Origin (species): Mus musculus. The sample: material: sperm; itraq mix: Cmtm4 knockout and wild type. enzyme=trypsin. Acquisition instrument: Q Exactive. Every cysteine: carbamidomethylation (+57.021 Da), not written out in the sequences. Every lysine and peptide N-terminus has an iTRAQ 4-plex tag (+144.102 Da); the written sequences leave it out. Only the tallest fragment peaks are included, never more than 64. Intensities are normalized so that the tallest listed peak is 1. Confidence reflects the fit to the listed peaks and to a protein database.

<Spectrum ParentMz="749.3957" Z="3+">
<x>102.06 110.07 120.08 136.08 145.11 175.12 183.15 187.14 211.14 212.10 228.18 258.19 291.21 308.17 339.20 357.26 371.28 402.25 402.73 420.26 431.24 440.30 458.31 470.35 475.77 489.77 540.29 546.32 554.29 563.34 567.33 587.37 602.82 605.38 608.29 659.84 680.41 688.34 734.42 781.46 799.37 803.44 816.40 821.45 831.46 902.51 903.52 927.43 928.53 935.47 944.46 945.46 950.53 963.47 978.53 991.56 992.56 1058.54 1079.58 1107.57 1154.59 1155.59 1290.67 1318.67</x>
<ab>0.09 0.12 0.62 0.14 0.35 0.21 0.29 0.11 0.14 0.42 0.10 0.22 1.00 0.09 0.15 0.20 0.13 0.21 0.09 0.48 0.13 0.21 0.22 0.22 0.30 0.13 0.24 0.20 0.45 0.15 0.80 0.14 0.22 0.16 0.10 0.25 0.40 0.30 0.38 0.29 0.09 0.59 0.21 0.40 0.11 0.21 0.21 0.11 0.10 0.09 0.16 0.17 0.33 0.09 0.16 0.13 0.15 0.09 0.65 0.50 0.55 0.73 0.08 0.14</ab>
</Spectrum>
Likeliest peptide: YVRPGGGFEPNFTLFEK
How sure: 0.99
Could also be: none
Mods: only the fixed ones
Calculated mass: 2245.1775 Da
Error: -5.5 ppm
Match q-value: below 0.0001
Source protein: Glutathione peroxidase 1 (Gpx1, P11352)
Protein positions: 96-112
Protein's organism: Mus musculus
Order not fixed by the main ion series: V2-R3, P4-G7
Annotated peaks:
imm(E)	102.06
imm(F)	120.08
imm(Y)	136.08
tag ion	145.11
internal-PGG	212.10
y1	291.21
b1	308.17
y2-H2O	402.25
y2	420.26
b8++	489.77
b3-NH3	546.32
b9++	554.29
b3	563.34
y3	567.33
b10++	602.82
b11++	659.84
y4	680.41
y5	781.46
b7	831.46
y6	928.53
a8	950.53
b8	978.53
a9	1079.58
b9	1107.57
a11	1290.67
b11	1318.67